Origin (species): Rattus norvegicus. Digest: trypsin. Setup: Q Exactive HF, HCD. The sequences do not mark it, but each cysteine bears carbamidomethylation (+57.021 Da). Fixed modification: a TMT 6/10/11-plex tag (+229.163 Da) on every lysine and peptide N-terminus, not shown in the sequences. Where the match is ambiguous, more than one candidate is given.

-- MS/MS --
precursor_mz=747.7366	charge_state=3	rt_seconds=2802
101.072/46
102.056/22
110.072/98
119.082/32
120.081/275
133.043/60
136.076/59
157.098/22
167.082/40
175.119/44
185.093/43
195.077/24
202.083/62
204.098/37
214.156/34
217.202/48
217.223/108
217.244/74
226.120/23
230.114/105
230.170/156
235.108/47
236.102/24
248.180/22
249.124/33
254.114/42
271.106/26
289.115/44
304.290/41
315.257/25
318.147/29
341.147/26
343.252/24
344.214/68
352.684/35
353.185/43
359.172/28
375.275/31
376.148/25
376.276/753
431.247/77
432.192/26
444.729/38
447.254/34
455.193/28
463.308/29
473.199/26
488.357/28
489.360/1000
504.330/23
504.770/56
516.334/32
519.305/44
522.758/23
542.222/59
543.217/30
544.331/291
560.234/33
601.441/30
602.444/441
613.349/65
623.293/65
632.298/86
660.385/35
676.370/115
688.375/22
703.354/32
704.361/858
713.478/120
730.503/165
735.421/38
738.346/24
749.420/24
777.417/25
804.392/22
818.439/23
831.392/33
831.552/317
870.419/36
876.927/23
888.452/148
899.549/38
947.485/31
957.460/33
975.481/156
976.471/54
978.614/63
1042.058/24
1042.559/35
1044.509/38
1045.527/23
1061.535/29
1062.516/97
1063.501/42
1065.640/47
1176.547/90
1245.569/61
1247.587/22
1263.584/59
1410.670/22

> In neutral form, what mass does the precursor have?
2240.188 Da = 3 × (m/z − 1.00728).

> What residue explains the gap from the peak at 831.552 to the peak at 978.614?
Taking the difference yields 147.062, in agreement with phenylalanine (F), residue mass 147.068.

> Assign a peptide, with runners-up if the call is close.
NSLCPSSSNSFTQLLK - 99%

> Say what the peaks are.
ion	m/z
y1 +K	376.28
y2 +L	489.36
y3 +L	602.44
y4 +Q	730.50
y5 +T	831.55
y6 +F	978.61
y7 +S	1065.64
b1 +N	344.21
b2 +S	431.25
b3 +L	544.33
b4 +C	704.36
b6 +PS	888.45
b7 +S	975.48
b8 +S	1062.52
b9 +N	1176.55
b10 +S	1263.58
b11 +F	1410.67
y4-NH3	713.48
b7-H2O	957.46
b8-H2O	1044.51
b10-H2O	1245.57
a3	516.33
a4	676.37
a7	947.49
int PS-CO	157.10
int PS-H2O	167.08
int PS	185.09
int SN	202.08
int TQ	230.11
int SF	235.11
int FT	249.12
int SSN-H2O	271.11
int SSN	289.12
int SSSN	376.15
int PSSSN	473.20
int PSSSNS	560.23
immonium Q	101.07
immonium F	120.08
immonium C(cam)	133.04
cleaved tag	230.17

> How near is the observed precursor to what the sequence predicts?
We calculate m/z 747.7365, so the error is +0.1 ppm.